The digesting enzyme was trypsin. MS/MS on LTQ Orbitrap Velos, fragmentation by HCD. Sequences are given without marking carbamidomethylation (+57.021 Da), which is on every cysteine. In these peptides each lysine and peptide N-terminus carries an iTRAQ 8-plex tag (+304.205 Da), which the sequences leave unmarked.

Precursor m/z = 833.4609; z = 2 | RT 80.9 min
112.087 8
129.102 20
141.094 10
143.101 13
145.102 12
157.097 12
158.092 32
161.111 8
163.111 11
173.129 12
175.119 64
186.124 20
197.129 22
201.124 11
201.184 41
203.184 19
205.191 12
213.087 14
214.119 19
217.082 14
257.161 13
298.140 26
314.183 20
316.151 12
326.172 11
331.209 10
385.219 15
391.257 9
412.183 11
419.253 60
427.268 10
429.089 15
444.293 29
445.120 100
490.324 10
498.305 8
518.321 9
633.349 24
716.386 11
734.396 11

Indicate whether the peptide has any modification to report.
Yes. On the peptide: oxidation on M7.

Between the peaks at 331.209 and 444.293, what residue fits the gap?
Observed 113.084, residue mass 113.084, matched to leucine or isoleucine (L/I).

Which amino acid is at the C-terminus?
That is arginine (R).

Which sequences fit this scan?
#1 NVDTVLM(ox)ELGVR: high

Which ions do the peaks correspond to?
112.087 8 immonium R-NH3
129.102 20 ?
141.094 10 ?
143.101 13 ?
145.102 12 ?
157.097 12 ?
158.092 32 y1-NH3
161.111 8 ?
163.111 11 ?
173.129 12 ?
175.119 64 y1
186.124 20 ?
197.129 22 ?
201.124 11 ?
201.184 41 ?
203.184 19 ?
205.191 12 ?
213.087 14 ?
214.119 19 ?
217.082 14 ?
257.161 13 y2-NH3
298.140 26 int. VDT-H2O
314.183 20 y3-NH3
316.151 12 int. VDT
326.172 11 ?
331.209 10 y3
385.219 15 ?
391.257 9 a1
412.183 11 ?
419.253 60 b1
427.268 10 y4-NH3
429.089 15 ?
444.293 29 y4
445.120 100 ?
490.324 10 a2
498.305 8 ?
518.321 9 b2
633.349 24 b3
716.386 11 b4-H2O
734.396 11 b4

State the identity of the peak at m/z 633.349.
Assignment for m/z 633.349: b3, i.e. the first 3 residues (NVD), charge 1+.

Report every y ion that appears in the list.
y1, y3 and y4.

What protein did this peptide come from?
Exocyst complex component 5 (Exoc5, P97878, Rattus norvegicus), residues 598 to 609.

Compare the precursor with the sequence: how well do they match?
theoretical_mz=833.4610; error=-0.1 ppm.